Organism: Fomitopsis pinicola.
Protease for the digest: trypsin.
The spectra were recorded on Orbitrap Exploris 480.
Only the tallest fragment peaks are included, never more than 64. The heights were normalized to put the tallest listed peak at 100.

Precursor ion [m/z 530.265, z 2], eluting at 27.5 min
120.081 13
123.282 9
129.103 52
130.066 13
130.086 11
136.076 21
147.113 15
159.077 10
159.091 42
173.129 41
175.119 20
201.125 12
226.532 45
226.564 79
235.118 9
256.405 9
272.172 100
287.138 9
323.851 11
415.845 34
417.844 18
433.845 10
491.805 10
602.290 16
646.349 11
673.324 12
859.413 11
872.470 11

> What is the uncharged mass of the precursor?
1058.515 Da, the result of (m/z minus 1.00728) times 2.

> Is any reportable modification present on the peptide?
The answer is no.

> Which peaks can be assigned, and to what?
{"175.12": "y(1)", "272.17": "y(2)", "602.29": "y(6)", "859.41": "y(8)", "201.13": "b(2)", "673.32": "b(7)", "173.13": "a(2)", "159.09": "Imm-W"}

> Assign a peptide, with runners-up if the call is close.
{"TVWAAGSDPR": "99%"}

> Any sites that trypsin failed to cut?
It has none.

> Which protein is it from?
Gamma-glutamyltranspeptidase (DAEQUDRAFT_761096, A0A165UMK6, Daedalea quercina), residues 558 to 567; number of other genes with the same peptide: 1.

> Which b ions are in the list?
b2 and b7.